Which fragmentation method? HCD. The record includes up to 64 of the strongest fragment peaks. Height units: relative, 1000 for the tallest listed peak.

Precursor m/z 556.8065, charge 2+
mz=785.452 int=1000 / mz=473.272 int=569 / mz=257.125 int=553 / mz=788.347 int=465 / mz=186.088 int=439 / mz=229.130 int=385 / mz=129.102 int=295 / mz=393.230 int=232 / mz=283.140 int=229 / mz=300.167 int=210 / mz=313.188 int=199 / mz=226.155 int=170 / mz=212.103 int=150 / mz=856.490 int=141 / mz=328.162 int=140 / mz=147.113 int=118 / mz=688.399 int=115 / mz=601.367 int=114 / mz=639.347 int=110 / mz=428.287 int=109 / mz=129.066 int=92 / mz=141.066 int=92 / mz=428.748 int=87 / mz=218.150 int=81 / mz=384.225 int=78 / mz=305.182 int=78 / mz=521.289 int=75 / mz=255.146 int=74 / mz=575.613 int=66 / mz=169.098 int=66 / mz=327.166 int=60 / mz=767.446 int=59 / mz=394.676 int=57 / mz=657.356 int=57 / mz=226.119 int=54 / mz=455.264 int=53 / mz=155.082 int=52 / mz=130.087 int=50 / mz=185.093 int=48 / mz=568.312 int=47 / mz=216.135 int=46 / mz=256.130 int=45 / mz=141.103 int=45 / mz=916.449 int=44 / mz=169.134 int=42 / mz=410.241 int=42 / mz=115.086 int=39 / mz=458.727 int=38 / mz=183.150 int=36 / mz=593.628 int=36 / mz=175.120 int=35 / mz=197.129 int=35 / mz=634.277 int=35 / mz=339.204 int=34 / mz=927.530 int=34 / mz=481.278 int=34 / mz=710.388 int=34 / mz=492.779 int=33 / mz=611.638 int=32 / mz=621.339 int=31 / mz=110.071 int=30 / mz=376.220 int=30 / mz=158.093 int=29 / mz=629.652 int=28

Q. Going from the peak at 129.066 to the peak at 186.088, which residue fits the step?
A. The gap comes to 57.022. The residue that fits is glycine (G), residue mass 57.021.

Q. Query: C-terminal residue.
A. The residue is lysine (K).

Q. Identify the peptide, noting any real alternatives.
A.
  AGGAAPSKPASAK: 99%

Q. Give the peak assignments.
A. 785.452 -> y8 | 473.272 -> y5 | 257.125 -> b4 | 186.088 -> b3 | 229.130 -> a4 | 129.102 -> y1-18 | 393.230 -> y8^2 | 300.167 -> a5 | 313.188 -> int PSK | 226.155 -> int KP | 856.490 -> y9 | 328.162 -> b5 | 147.113 -> y1 | 688.399 -> y7 | 601.367 -> y6 | 129.066 -> b2 | 428.748 -> y9^2 | 218.150 -> y2 | 384.225 -> y8-18^2 | 305.182 -> y3 | 521.289 -> y12^2 | 169.098 -> int AP | 327.166 -> int AAPS | 767.446 -> y8-18 | 455.264 -> y5-18 | 130.087 -> y1-17 | 185.093 -> int PS | 568.312 -> int PSKPAS | 216.135 -> int SK | 256.130 -> int APS | 141.103 -> int AP-28 | 410.241 -> int PSKP | 927.530 -> y10 | 481.278 -> int PSKPA | 492.779 -> y11^2 | 376.220 -> y4 | 158.093 -> a3